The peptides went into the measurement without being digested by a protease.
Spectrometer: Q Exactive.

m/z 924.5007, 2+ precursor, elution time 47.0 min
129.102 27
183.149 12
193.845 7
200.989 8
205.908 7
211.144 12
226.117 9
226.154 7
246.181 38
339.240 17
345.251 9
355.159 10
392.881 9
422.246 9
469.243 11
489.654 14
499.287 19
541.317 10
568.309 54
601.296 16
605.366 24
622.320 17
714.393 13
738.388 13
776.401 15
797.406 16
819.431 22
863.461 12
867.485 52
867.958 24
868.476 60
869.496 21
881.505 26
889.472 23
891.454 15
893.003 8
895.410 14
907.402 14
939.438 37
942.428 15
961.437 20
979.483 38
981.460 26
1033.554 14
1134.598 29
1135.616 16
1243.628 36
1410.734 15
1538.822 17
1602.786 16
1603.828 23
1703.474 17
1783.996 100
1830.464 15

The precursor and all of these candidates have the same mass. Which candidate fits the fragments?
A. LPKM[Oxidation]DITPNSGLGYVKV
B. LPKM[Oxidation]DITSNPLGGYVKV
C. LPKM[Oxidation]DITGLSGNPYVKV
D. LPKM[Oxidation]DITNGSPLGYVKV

The answer is LPKM[Oxidation]DITGLSGNPYVKV, option C. Matched b and y fragment ions: 10 for A, 10 for B, 14 for C and 10 for D.

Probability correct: 99%
Identified fragments:
  183.149 a2
  211.144 b2
  246.181 y2
  339.240 b3
  345.251 y3
  469.243 b4-NH3
  601.296 b5
  605.366 y5
  622.320 b12++
  714.393 b6
  819.431 y15++
  863.461 y8
  867.958 y16++
  1033.554 y10
  1134.598 y11
  1243.628 b12
  1538.822 b15-CH4SO